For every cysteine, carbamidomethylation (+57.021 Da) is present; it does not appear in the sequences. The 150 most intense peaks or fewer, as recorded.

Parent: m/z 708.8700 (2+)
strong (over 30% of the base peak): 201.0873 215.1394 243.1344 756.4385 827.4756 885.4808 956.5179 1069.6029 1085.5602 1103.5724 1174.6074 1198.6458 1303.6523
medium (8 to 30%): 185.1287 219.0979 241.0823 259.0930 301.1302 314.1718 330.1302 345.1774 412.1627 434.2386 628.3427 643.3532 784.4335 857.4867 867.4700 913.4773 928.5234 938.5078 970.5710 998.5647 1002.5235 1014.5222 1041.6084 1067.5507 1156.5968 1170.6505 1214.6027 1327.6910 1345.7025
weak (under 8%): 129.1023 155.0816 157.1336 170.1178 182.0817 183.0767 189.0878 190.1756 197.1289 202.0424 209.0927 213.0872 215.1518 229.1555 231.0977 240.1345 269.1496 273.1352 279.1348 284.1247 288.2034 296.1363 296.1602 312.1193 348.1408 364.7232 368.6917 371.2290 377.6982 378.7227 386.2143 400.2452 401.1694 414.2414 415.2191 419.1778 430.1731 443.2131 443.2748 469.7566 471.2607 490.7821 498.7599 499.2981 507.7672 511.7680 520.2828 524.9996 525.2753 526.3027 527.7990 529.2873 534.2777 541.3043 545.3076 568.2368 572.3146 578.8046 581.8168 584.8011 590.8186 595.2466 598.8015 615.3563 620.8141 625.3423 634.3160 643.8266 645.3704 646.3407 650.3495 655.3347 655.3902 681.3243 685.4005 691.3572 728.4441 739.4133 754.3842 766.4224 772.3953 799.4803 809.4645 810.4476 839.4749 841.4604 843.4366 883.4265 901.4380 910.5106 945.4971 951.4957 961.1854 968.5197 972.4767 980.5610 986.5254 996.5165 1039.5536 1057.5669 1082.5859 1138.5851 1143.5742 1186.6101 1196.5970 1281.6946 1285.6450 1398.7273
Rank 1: LEATGRKEIAEEA
How sure: very high
Other possibilities: none found
Modified residues: none | Precursor mass error: -0.1 ppm | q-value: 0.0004 | From protein: Probable aconitate hydratase, mitochondrial (aco-2, P34455) | Position in protein: 304-316 | Taxon: Caenorhabditis elegans | Precursor neutral mass: 1415.725 Da | Cleavage: one end was not made by the enzyme | Stretches of unproven order: none
Peaks accounted for: 157.13: int. IA-CO, 185.13: int. IA, 201.09: y2-H2O, 215.14: a2, 219.10: y2, 231.10: int. EE-CO, 241.08: int. EE-H2O, 243.13: b2, 259.09: int. EE, 296.16: b3-H2O, 314.17: b3, 330.13: y3-H2O, 348.14: y3, 371.23: int. KEI, 378.72: b7 2+, 386.21: int. ATGR, 401.17: y4-H2O, 415.22: b4, 419.18: y4, 434.24: b8-H2O 2+, 443.21: int. EIAE, 443.27: int. TGRK, 490.78: b9-H2O 2+, 526.30: b10-H2O 2+, 578.80: y11-H2O 2+, 590.82: b11-H2O 2+, 628.34: b6, 728.44: a7, 739.41: b7-NH3, 756.44: b7, 857.49: a8, 867.47: b8-H2O, 885.48: b8, 945.50: y8, 970.57: a9, 980.56: b9-H2O, 998.56: b9, 1002.52: y9, 1041.61: a10, 1069.60: b10, 1085.56: y10-H2O, 1103.57: y10, 1156.60: y11-H2O, 1170.65: a11, 1174.61: y11, 1198.65: b11, 1285.65: y12-H2O, 1303.65: y12, 1327.69: b12

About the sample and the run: Organism of origin: Caenorhabditis elegans. Sample conditions: strain: syp-4::ha(ie29); gfp::cosa-1(meIs8); genotype: HA-tagged SYP-4, GFP-tagged COSA-1; material: meiotic nuclei from germline; time: young adult (48 hours after L1); medium: peptone-enriched nematode growth medium with E. coli OP50; treatment: bait: anti-HA antibody (SYP-4::HA); extract: anti-HA immunoprecipitation, in-gel digestion. Protein cleavage by chymotrypsin.